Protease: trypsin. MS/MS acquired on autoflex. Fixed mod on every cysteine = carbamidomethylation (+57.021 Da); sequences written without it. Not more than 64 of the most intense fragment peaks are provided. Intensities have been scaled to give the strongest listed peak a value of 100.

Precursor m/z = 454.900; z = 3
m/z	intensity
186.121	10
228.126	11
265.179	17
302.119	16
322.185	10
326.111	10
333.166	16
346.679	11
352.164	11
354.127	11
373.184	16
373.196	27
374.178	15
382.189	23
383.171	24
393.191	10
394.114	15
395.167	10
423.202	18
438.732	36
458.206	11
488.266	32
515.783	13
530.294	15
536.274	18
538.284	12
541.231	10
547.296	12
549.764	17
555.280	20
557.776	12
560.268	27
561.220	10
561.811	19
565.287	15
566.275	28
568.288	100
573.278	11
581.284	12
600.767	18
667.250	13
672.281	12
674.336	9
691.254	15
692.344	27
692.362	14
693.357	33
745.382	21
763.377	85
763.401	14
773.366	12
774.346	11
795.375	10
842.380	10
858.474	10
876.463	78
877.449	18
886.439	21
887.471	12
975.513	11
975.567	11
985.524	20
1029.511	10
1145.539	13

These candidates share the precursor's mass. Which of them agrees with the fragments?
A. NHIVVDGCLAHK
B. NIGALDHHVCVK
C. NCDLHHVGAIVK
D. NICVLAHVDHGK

The peptide is NICVLAHVDHGK (D).

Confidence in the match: 0.99
Fragment assignments: 186.121 = y2-H2O, 322.185 = internal LAH, 346.679 = y6++, 373.184 = internal ICV, 373.196 = y7-H2O++, 382.189 = y7++, 438.732 = y8++, 488.266 = y9++, 555.280 = y5, 568.288 = y10++, 674.336 = y6-H2O, 692.344 = y6, 745.382 = y7-H2O, 763.377 = y7, 858.474 = y8-H2O, 876.463 = y8, 975.513 = y9